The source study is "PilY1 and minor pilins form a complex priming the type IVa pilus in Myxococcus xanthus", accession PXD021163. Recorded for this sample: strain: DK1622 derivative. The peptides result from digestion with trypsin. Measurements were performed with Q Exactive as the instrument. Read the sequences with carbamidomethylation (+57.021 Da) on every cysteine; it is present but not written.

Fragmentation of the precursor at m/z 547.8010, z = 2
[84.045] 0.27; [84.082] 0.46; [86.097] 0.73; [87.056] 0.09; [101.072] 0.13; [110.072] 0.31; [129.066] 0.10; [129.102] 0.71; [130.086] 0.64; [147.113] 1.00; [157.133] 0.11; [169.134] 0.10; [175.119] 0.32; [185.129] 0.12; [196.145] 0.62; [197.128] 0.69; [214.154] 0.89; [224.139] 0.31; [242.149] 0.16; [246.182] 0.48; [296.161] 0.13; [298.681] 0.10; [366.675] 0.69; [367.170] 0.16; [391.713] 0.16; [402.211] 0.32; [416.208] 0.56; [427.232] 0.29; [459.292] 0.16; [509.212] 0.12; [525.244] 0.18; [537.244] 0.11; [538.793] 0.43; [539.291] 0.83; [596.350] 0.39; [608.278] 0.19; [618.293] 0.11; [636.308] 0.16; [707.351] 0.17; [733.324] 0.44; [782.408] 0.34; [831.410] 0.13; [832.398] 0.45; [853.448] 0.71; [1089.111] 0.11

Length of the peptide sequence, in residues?
10 residues long.

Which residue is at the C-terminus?
K, that is, lysine.

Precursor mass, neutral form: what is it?
The calculation (m/z − 1.00728) × 2 returns 1093.587 Da.

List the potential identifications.
QLAGEHNVVK, high

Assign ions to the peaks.
- 147.11: y1
- 214.15: a2
- 539.29: p-17(2+)
- 86.10: imm L/I
- 129.10: y1-18
- 853.45: y8
- 366.68: b7-18(2+)
- 130.09: y1-17
- 416.21: b8-18(2+)
- 246.18: y2
- 84.08: imm K-17
- 832.40: b8-17
- 733.32: b7-17
- 538.79: p-18(2+)
- 596.35: y5
- 782.41: y7
- 224.14: b2-18
- 110.07: imm H
- 427.23: y8(2+)
- 84.05: imm E-18
- 391.71: y7(2+)
- 242.15: b2
- 459.29: y4
- 636.31: b6
- 367.17: b7-17(2+)
- 101.07: a1
- 296.16: b3-17
- 831.41: b8-18
- 185.13: internal LA
- 157.13: internal LA-28
- 618.29: b6-18
- 298.68: y5(2+)
- 129.07: internal AG
- 87.06: imm N

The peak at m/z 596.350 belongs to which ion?
m/z 596.350 is identified as y5, representing the last 5 residues (HNVVK), charge 1+.